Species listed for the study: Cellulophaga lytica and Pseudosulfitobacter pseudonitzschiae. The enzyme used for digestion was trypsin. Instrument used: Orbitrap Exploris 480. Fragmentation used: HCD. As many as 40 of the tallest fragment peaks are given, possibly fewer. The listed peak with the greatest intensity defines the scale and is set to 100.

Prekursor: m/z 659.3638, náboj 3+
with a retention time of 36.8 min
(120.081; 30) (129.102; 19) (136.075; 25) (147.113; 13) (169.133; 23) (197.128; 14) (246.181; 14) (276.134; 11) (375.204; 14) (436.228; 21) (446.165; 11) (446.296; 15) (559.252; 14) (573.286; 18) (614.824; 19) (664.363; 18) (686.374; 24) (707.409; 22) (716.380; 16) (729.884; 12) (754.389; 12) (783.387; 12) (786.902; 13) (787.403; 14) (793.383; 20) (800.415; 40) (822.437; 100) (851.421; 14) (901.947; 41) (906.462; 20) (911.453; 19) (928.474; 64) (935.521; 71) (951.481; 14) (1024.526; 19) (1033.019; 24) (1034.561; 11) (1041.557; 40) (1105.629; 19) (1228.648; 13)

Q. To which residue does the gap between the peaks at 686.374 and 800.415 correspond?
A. The interval measures 114.041 and matches asparagine (N), residue mass 114.043.

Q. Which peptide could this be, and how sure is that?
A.
#1 KLESDLNAGLIDNFSIVK: confident, 99%

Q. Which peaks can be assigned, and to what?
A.
120.08,imm. F
129.10,y1-H2O
147.11,y1
246.18,y2
436.23,b8^2
446.30,y4
573.29,b5
686.37,b6
707.41,y6
783.39,b7-NH3
800.42,b7
822.44,y7
911.45,b9-NH3
928.47,b9
935.52,y8
1024.53,b10-NH3
1041.56,b10
1105.63,y10
Further peaks fit a co-eluting peptide: QFVPVYVTENMVGHKLGEFSPTR (4+), giving b2 276.13, b3 375.20, y7 793.38, y8 906.46, y9 1034.56, y11 1228.65